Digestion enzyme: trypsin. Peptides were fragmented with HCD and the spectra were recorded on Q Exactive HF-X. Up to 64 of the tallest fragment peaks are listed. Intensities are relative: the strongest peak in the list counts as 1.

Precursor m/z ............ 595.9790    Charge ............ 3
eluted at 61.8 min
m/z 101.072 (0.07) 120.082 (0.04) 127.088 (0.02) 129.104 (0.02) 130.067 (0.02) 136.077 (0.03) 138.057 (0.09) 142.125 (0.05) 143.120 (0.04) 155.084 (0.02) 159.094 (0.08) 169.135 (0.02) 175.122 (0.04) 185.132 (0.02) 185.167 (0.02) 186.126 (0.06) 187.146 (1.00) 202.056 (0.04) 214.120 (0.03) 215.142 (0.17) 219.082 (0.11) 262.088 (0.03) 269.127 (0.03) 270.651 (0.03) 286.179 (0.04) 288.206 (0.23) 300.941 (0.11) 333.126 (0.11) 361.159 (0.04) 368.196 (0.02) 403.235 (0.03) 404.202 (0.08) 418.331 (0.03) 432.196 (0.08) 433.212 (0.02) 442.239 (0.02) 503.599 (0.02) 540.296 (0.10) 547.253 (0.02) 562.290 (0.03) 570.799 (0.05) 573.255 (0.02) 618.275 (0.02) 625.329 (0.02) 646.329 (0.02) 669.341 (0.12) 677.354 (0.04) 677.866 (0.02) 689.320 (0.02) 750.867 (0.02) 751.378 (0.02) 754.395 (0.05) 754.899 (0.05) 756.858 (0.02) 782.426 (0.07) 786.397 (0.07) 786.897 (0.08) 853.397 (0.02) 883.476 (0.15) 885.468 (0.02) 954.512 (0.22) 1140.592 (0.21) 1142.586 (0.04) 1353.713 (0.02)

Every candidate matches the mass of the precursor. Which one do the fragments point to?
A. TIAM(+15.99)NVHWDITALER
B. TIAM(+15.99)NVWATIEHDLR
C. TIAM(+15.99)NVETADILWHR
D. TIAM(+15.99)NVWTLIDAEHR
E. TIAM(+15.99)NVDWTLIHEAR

Answer: B
b and y ions with a match: 12 for A, 21 for B, 12 for C, 13 for D and 13 for E.

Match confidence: 0.99
Identified fragments: 187.146 is a2; 288.206 is y2; 954.512 is y8; 1140.592 is y9; 215.142 is b2; 883.476 is y7; 669.341 is y5; 333.126 is int(AM(+15.99)N); 219.082 is int(AM(+15.99)); 540.296 is y4; 786.897 is y13^2 13C; 432.196 is int(AM(+15.99)NV); 159.094 is imm(W); 782.426 is y6; 786.397 is y13^2; 186.126 is int(NV-28); 754.899 is y13-64^2 13C; 570.799 is y9^2; 754.395 is y13-64^2; 175.122 is y1; 361.159 is int(M(+15.99)NV); 286.179 is b3; 677.354 is y11^2; 403.235 is y3; 562.290 is y9-17^2; 270.651 is y4^2; 262.088 is int(M(+15.99)N); 214.120 is int(NV); 433.212 is b4; 646.329 is b6; 750.867 is y12^2; 185.132 is int(IA); 442.239 is y7^2; 547.253 is b5; 1353.713 is y11